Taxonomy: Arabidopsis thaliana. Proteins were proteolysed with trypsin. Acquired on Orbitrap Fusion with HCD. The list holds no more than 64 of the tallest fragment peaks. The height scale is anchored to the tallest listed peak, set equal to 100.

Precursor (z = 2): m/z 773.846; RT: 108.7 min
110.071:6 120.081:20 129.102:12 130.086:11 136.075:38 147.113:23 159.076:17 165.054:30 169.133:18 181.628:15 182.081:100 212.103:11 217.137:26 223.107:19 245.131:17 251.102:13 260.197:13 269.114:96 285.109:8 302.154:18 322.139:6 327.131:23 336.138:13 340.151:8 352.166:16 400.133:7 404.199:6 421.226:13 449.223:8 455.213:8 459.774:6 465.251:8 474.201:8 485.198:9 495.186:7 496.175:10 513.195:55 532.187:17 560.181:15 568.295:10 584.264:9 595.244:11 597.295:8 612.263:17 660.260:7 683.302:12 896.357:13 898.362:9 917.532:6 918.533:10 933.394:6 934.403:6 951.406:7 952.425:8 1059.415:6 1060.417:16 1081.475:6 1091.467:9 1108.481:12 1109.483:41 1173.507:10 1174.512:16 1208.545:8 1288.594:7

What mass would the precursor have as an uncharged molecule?
Applying (m/z − 1.00728) × 2 yields 1545.677 Da.

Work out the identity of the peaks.
immonium F 120.081, immonium Y 136.075, y1 182.081, a2 217.137, b2 245.131, y2-H2O 251.102, y2 269.114, b3 302.154, y3-H2O 322.139, PND internal 327.131, MGF internal 336.138, y3 340.151, GFF internal 352.166, a4 421.226, b4 449.223, FPND internal 474.201, PNDGE internal 513.195, PNDGEV internal 612.263, y9-H2O 933.394, y9-H2O 13C 934.403, y9 951.406, b10 1108.481

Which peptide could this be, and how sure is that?
LMGFFPNDGEVASY
Estimated confidence: very high

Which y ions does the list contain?
y1, y2, y3 and y9.

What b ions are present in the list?
b2, b3, b4 and b10.

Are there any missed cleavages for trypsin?
Zero missed sites.